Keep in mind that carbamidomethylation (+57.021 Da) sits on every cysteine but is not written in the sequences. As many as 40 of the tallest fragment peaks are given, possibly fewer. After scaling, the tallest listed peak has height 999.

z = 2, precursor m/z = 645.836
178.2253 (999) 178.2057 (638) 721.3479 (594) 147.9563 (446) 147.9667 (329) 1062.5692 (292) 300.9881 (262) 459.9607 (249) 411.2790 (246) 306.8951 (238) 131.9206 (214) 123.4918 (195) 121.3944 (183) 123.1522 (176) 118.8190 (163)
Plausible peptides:
#1 EVVK[+114.0429]TDSAATR - 60%
Observed mass: 1289.657 Da
Ions assigned: 721.3479: y_7, 1062.5692: y_9

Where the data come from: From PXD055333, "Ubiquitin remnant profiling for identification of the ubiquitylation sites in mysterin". Sampled organism(s): Homo sapiens. Sample details: strain: HEK293T; material: cells; genotype: mysterin RING finger mutant (H4014N) overexpression; extract: K-ε-GG ubiquitin remnant peptide enrichment. Protease used: trypsin. Spectra were recorded on Orbitrap Fusion Lumos using HCD fragmentation.